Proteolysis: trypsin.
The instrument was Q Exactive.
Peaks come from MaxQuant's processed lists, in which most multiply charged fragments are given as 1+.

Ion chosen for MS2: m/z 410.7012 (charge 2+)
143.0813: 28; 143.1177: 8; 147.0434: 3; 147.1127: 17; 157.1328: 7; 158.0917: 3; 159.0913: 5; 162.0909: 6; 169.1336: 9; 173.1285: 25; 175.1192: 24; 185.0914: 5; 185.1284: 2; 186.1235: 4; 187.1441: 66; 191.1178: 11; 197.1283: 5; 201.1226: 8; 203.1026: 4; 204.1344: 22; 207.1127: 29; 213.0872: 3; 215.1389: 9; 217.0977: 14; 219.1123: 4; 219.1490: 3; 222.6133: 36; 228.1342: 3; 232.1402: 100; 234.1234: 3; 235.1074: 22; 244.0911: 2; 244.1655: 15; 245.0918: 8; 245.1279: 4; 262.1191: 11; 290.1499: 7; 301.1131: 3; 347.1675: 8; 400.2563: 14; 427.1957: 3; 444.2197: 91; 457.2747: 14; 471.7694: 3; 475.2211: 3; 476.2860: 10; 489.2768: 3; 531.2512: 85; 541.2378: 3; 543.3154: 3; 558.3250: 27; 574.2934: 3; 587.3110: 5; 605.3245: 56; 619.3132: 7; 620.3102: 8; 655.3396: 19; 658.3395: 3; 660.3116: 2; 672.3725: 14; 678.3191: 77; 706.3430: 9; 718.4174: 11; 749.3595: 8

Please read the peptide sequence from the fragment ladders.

The precursor at m/z 410.7012 with charge 2+ has a neutral mass of 819.388 Da.

Reading from the C-terminal end, the y series starts at water plus a proton (19.018):
y1 175.1192: +156.1014 = R
y2 232.1402: +57.0210 = G
y3 347.1675: +115.0273 = D
y4 444.2197: +97.0522 = P
y5 531.2512: +87.0315 = S
y6 678.3191: +147.0679 = F
y7 749.3595: +71.0404 = A
What is left from the last y ion to MH+: 71.04 = A

b series, reading in from the N-terminus, initial value a proton (1.007):
b2 143.0813: +142.0740 = perhaps A + A
b3 290.1499: +147.0686 = F

The sequence assigned to this spectrum is AAFSPDGR, and its computed mass is 819.388 Da.

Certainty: 99%
Ions assigned: y2 (232.1402) | y4 (444.2197) | y5 (531.2512) | y6 (678.3191) | y4(2+) (222.6133) | FS-CO internal (207.1127) | b2 (143.0813) | y1 (175.1192) | FS internal (235.1074) | FS-H2O internal (217.0977) | AF-CO internal (191.1178) | y7 (749.3595) | y3 (347.1675) | b3 (290.1499) | SP internal (185.0914) | AF internal (219.1123) | y1-NH3 (158.0917) | PD internal (213.0872) | y4-NH3 (427.1957) | y6-H2O (660.3116)